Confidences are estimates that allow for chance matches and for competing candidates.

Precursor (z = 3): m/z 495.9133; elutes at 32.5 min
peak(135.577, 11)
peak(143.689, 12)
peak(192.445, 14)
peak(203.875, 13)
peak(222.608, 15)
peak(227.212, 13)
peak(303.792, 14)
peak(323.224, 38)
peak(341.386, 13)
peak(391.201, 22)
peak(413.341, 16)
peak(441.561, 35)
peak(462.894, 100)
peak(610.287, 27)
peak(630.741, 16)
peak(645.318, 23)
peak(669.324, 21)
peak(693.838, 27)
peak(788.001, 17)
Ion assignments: 391.201 y3; 645.318 y11++; 693.838 y12++; 462.894 y12+++
Peptide: VPAMDLAM(ox)HLPM(ox)K (0.55) or VPAM(ox)DLAMHLPM(ox)K (0.30)
Too few site-determining ions to place the modification firmly.
Source protein: Probable membrane transporter protein (FEAC_19270, A0A0D8FVP8) | Measured neutral mass: 1484.718 Da

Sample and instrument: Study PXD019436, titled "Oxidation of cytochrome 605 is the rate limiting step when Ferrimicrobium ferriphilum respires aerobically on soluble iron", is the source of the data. Source species: Ferrimicrobium acidiphilum DSM 19497. Experimental condition: strain: DSM 19497; material: cells. Protease for the digest: trypsin. Acquired on Orbitrap Fusion with HCD.